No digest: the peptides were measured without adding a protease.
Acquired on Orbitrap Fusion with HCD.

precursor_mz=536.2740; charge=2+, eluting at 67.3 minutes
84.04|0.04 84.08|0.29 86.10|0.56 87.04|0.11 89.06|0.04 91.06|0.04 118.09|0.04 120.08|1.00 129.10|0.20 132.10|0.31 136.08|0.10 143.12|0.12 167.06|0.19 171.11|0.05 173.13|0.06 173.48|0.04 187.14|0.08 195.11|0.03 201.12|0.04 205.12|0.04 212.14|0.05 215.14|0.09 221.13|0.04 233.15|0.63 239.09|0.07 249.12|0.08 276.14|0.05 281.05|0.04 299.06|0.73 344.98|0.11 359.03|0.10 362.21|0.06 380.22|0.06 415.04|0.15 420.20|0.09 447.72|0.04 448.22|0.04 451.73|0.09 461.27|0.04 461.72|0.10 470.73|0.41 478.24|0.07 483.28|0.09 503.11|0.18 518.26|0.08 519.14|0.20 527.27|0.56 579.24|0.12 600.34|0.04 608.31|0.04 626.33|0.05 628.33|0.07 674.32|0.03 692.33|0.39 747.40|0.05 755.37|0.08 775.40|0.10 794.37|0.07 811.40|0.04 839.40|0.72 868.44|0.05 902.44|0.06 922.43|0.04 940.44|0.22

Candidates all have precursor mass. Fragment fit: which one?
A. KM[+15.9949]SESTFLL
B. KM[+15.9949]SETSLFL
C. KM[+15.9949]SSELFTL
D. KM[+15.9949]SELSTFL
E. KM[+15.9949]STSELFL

C, that is, KM[+15.9949]SSELFTL. Per candidate, the matched b and y ions number 5 for A, 4 for B, 10 for C, 6 for D and 4 for E.

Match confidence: 0.99
Interpreted peaks: y1 132.10; y2 233.15; y3 380.22; b2 276.14; b5 579.24; b6 692.33; b7 839.40; b7++ 420.20; b8 940.44; b8++ 470.73; y2-H2O 215.14; y3-H2O 362.21; b2-CH4SO 212.14; b6-CH4SO 628.33; b6-H2O 674.32; b7-CH4SO 775.40; b8-H2O 922.43; b8-H2O++ 461.72; a7 811.40; parent-H2O++ 527.27; int FT-CO 221.13; int FT 249.12; immonium E-H2O 84.04; immonium K-NH3 84.08; immonium L/I 86.10; immonium F 120.08